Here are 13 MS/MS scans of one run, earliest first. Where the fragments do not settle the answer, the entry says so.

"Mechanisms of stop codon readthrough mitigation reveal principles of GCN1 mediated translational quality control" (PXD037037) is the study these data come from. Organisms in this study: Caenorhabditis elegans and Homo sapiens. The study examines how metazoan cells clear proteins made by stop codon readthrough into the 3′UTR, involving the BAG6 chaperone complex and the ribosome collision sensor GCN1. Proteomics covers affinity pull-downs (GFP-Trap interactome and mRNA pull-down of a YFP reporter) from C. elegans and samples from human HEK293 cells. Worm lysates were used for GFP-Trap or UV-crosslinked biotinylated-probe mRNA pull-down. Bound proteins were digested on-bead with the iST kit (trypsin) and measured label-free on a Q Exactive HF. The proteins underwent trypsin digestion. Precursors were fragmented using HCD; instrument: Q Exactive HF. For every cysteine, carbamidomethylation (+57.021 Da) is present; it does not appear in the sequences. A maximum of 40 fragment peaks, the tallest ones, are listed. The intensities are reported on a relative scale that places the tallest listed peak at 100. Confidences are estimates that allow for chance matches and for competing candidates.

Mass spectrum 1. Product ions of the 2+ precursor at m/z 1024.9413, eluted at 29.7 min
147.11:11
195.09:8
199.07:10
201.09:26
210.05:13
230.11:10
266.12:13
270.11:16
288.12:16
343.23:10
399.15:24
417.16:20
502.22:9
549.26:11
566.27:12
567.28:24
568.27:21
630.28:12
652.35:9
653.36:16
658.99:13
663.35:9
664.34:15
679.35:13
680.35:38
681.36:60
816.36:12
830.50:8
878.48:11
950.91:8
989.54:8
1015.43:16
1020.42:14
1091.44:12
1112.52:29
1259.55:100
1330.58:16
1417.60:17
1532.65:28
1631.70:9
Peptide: ESAEVDSAPAAGGRKDEDDE picked at isotope +1, probability 90%
Peak assignments: {"b2-H2O": 199.07, "internal AE": 201.09, "b3-H2O": 270.11, "b3": 288.12, "b4-H2O": 399.15, "b4": 417.16, "y12^2+": 630.28, "y16^2+": 816.36, "b19^2+": 950.91, "precursor-H2O^2+": 1015.43, "y9": 1020.42, "y10": 1091.44, "y12": 1259.55, "y13": 1330.58, "y14": 1417.60, "y15": 1532.65, "y16": 1631.70}

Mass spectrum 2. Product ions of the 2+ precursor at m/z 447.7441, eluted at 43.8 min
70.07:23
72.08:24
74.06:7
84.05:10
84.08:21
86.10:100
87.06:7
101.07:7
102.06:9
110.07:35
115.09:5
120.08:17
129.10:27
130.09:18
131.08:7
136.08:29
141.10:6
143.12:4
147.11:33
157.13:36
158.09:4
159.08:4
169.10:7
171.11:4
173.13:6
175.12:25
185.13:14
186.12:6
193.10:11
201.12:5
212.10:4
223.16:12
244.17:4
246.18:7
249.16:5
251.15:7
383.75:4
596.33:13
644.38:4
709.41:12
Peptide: M[Dioxidation]MQLIVK, probability 15%; alternatively MM[Dioxidation]QLIVK, probability 10%; alternatively something unlisted, probability 75%
Positional isomers that this scan does not fully resolve.
Peak assignments for the first candidate: {"imm V": 72.08, "imm Q-NH3": 84.05, "imm K-NH3": 84.08, "imm L/I": 86.10, "imm Q": 101.07, "y1-H2O": 129.10, "y1-NH3": 130.09, "y1": 147.11, "y2": 246.18}

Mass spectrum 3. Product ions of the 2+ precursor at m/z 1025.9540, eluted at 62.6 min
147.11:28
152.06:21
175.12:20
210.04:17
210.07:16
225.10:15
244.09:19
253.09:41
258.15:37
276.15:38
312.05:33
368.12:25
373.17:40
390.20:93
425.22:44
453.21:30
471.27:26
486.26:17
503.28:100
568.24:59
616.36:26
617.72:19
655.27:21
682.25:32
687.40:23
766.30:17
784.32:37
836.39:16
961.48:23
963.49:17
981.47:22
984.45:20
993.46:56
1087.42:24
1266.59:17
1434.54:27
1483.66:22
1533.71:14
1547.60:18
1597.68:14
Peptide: LSDHDSESTDM[Oxidation]EAILNEK picked at isotope +1, probability 99%
Peak assignments: {"y1": 147.11, "internal DH-CO": 225.10, "internal NE": 244.09, "internal DH": 253.09, "y2-H2O": 258.15, "y2": 276.15, "internal DHD": 368.12, "y3-NH3": 373.17, "y3": 390.20, "a4": 425.22, "b4": 453.21, "y4-NH3": 486.26, "y4": 503.28, "b5": 568.24, "y5": 616.36, "b11^2+": 617.72, "b6": 655.27, "b12^2+": 682.25, "y6": 687.40, "b7-H2O": 766.30, "b7": 784.32, "y8": 963.49, "b10": 1087.42, "y11": 1266.59, "b13": 1434.54, "b14": 1547.60, "y14": 1597.68}

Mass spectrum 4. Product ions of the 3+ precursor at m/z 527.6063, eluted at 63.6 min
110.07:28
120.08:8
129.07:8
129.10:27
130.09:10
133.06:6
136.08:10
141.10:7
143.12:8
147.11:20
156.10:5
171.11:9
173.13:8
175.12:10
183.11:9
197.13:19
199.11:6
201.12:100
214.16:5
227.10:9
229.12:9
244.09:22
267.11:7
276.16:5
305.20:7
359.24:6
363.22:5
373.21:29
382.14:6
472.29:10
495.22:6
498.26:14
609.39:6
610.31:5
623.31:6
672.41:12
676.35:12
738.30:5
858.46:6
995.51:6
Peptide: DLDQIHEDLKPEK picked at isotope +1, probability 99%
Peak assignments: {"imm H": 110.07, "y1-H2O": 129.10, "y1-NH3": 130.09, "y1": 147.11, "internal PE-CO": 199.11, "a2": 201.12, "internal PE": 227.10, "b2": 229.12, "internal DQ": 244.09, "internal HE": 267.11, "y2": 276.16, "y3": 373.21, "internal HED": 382.14, "internal IHED": 495.22, "y8^2+": 498.26, "y10-NH3^2+": 610.31, "y11^2+": 676.35, "y7": 858.46, "y8": 995.51}

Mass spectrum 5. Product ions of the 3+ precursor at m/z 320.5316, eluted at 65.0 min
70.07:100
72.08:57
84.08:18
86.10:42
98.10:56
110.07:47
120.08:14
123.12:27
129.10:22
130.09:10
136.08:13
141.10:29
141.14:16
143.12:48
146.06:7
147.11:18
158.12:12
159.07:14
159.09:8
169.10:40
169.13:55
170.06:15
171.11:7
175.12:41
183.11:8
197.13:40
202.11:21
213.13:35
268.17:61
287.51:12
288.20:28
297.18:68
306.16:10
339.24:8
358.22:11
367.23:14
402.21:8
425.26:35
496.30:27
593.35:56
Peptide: [Delta:H(2)C(2)]-VAAVPAHIR, probability 85%; alternatively something unlisted, probability 15%
Peak assignments: {"imm P": 70.07, "imm V": 72.08, "imm L/I": 86.10, "a1": 98.10, "imm H": 110.07, "internal PA-CO": 141.10, "internal AV-CO": 143.12, "internal PA": 169.10, "a2": 169.13, "internal AV": 171.11, "y1": 175.12, "b2": 197.13, "y3^2+": 213.13, "b3": 268.17, "y2": 288.20, "y5^2+": 297.18, "internal PAH": 306.16, "a4": 339.24, "b4": 367.23, "y3": 425.26, "y4": 496.30, "y5": 593.35}

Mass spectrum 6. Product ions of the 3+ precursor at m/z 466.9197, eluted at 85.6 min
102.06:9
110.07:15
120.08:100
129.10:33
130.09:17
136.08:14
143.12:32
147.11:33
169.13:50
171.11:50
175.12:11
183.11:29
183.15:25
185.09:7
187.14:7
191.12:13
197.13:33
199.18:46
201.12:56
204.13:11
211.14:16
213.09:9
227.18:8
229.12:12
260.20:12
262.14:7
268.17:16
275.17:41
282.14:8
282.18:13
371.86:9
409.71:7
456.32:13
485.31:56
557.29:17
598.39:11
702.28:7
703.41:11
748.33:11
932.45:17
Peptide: TDHGFSGVAAPVLK, probability 85%; alternatively something unlisted, probability 15%
Peak assignments: {"imm H": 110.07, "imm F": 120.08, "y1-H2O": 129.10, "y1-NH3": 130.09, "y1": 147.11, "y2": 260.20, "internal APV": 268.17, "y4": 456.32, "y6": 598.39}

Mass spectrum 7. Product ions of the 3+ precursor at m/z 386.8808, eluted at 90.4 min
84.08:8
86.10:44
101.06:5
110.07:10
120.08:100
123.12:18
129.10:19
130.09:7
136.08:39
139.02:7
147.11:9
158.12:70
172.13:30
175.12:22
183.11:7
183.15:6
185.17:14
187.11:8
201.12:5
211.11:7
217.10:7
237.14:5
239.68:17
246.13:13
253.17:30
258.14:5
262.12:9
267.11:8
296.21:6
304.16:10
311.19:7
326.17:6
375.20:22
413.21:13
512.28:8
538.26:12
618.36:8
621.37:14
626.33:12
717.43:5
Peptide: [Delta:H(2)C(2)]-LRPLDYAER, probability 45%; alternatively something unlisted, probability 55%
Peak assignments: {"imm L/I": 86.10, "imm Y": 136.08, "y1": 175.12, "b2": 296.21, "y2": 304.16, "b5^2+": 311.19, "internal PLD": 326.17, "y3": 375.20, "y4": 538.26, "b5": 621.37}

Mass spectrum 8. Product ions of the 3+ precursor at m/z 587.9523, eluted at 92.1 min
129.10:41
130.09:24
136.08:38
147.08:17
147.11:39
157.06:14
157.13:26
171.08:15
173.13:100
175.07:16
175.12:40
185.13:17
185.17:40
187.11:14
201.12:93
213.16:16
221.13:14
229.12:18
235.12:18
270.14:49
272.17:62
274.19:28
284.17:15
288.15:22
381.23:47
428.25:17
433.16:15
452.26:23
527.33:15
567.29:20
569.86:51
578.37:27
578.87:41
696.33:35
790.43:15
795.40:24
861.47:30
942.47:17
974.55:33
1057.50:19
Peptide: SSIVSTEDFVEDAPHK picked at isotope +1, probability 99%
Peak assignments: {"y1-H2O": 129.10, "y1-NH3": 130.09, "a2": 147.08, "y1": 147.11, "b2-H2O": 157.06, "b2": 175.07, "b3-H2O": 270.14, "y2": 284.17, "b3": 288.15, "y3": 381.23, "internal STED": 433.16, "y4": 452.26, "y5": 567.29, "y6": 696.33, "y7": 795.40, "y8": 942.47, "y9": 1057.50}

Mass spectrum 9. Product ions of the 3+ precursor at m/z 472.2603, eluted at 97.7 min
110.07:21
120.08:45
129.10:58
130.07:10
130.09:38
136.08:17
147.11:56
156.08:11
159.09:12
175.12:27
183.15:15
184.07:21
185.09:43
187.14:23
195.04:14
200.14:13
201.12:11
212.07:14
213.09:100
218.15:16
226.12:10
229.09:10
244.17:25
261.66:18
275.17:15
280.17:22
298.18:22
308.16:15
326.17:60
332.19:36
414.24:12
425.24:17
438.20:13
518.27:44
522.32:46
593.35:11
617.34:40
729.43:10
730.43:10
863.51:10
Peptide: NNPPQDLLPHLR picked at isotope +1, probability 75%; alternatively something unlisted, probability 25%
Peak assignments: {"imm H": 110.07, "y1": 175.12, "b2-NH3": 212.07, "b2": 229.09, "y4^2+": 261.66, "y4": 522.32, "y10^2+": 593.35, "y7": 863.51}

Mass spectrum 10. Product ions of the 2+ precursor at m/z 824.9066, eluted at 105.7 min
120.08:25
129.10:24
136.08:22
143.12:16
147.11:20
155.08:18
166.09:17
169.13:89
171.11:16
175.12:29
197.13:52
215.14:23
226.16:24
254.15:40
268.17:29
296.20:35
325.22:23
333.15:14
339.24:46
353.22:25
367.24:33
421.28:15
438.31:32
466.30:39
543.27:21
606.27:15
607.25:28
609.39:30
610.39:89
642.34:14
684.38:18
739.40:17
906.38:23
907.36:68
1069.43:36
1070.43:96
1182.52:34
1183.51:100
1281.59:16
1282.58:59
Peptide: LGPVVIYGQ[Deamidated]DAECAR, probability 90%
Peak assignments: {"imm Y": 136.08, "a2": 143.12, "b2": 171.11, "y1": 175.12, "internal GPV": 254.15, "b3": 268.17, "internal PVV": 296.20, "a4": 339.24, "internal GPVV": 353.22, "b4": 367.24, "a5": 438.31, "b5": 466.30, "y5": 606.27, "y8": 907.36, "y9": 1070.43, "y10": 1183.51, "y11": 1282.58}

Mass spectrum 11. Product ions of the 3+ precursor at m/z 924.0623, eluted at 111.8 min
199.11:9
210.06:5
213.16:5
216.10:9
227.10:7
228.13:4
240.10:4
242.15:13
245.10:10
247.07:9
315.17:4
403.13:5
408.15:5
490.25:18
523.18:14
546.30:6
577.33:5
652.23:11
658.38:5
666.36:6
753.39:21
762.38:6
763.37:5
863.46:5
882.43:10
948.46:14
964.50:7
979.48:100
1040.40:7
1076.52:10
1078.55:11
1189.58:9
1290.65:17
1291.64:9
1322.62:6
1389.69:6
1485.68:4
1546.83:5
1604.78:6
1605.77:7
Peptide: MDSSPTSYGNPM[Oxidation]YDEVPESSTGFVR picked at isotope +1, probability 75%; alternatively MDSSPTSYGNP[Oxidation]MYDEVPESSTGFVR picked at isotope +1, probability 10%
Positional isomers that this scan does not fully resolve.
Peak assignments for the first candidate: {"internal PT": 199.11, "internal PE": 227.10, "b2": 247.07, "b4-H2O": 403.13, "y9^2+": 490.25, "internal PM[Oxidation]YD": 523.18, "internal PM[Oxidation]YDE": 652.23, "y6": 666.36, "y7": 753.39, "y8": 882.43, "y9": 979.48, "b10": 1040.40, "y10": 1078.55, "y11-H2O": 1189.58, "y12": 1322.62, "y13": 1485.68}

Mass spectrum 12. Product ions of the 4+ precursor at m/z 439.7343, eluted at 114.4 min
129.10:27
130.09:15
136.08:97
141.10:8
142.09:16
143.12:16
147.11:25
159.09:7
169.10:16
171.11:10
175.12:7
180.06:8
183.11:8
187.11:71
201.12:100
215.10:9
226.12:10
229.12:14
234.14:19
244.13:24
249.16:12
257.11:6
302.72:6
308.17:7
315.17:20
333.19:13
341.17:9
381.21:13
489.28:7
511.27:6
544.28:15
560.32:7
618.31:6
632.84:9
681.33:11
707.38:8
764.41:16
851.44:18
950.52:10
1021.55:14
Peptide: KSYDLTPVDKFWQK picked at isotope +1, probability 35%; alternatively something unlisted, probability 65%
Peak assignments: {"y1-H2O": 129.10, "y1-NH3": 130.09, "imm Y": 136.08, "y1": 147.11, "imm W": 159.09, "y6": 851.44, "y7": 950.52}

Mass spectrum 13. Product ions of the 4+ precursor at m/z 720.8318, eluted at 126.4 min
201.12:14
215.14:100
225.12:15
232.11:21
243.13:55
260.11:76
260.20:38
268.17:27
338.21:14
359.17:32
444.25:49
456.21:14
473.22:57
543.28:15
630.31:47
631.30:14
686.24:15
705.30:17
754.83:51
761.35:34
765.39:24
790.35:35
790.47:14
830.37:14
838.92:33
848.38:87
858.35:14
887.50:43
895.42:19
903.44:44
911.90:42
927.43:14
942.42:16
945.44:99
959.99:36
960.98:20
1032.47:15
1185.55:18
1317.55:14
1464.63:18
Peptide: VCVFGDQHHLDEAAAGDIPSMSAD[Dehydrated]DLK, probability 20%; alternatively VCVFGDQHHLDEAAAGDIPSMSADD[Dehydrated]LK, probability 20%; alternatively something unlisted, probability 60%
Positional isomers that this scan does not fully resolve.
Peak assignments for the first candidate: {"a2": 232.11, "b2": 260.11, "y2": 260.20, "b3": 359.17, "y9^2+": 473.22, "y5": 543.28, "y6": 630.31, "b13^2+": 754.83, "y7": 761.35, "b14^2+": 790.35, "y8-H2O": 830.37, "y8": 848.38, "b17^2+": 911.90, "y9-H2O": 927.43, "y9": 945.44}